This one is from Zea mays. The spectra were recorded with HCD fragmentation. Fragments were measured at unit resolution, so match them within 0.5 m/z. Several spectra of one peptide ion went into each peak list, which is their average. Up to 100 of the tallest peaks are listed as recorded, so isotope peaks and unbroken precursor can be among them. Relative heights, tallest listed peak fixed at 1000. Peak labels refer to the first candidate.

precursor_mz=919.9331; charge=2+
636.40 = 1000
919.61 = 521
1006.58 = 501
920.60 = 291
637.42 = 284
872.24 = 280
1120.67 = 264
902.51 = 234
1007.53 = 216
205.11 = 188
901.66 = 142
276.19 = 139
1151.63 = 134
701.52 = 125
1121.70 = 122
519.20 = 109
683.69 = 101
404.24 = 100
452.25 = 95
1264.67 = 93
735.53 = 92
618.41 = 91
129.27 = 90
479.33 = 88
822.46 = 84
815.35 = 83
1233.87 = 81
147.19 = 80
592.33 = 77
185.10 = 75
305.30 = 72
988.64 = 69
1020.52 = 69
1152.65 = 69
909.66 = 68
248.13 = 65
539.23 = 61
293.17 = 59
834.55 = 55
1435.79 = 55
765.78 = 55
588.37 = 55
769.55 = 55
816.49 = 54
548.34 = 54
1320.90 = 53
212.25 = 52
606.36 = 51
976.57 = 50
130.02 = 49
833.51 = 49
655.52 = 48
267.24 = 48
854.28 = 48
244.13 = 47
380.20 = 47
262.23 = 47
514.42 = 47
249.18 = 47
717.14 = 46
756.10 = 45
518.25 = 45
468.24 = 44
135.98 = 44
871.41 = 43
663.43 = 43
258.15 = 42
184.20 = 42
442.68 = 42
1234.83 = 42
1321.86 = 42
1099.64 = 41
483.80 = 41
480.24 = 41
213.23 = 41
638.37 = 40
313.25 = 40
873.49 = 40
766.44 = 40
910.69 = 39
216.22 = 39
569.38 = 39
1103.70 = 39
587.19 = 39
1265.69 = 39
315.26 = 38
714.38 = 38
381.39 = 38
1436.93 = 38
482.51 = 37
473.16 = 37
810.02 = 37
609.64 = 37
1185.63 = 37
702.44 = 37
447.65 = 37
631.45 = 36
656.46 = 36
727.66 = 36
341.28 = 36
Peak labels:
147.19 → y1
205.11 → b2
258.15 → b3-18
276.19 → b3
305.30 → y3
404.24 → b4
452.25 → y4
519.20 → b5
588.37 → b6-18
606.36 → b6
618.41 → y6-18
636.40 → y6
637.42 → y6 13C
735.53 → y7
815.35 → b8-18
822.46 → y8
833.51 → b8
902.51 → a9
909.66 → y9
910.69 → y9 13C
988.64 → y10-18
1006.58 → y10
1007.53 → y10 13C
1120.67 → y11
1121.70 → y11 13C
1185.63 → b12-18
1233.87 → y12
1234.83 → y12 13C
1435.79 → y14
1436.93 → y14 13C
ID: M(ox)GAQDSINPSSVPSFGTK, probability 99%
Mods: oxidation on M1; Chemical formula: C77H123N21O29S; Calculated monoisotopic mass: 1837.8516 Da; Intensity explained: 49%; Backbone bonds with an ion: 14 of 17; Stretches of unproven order: M1-G2, P13-S14, G16-T17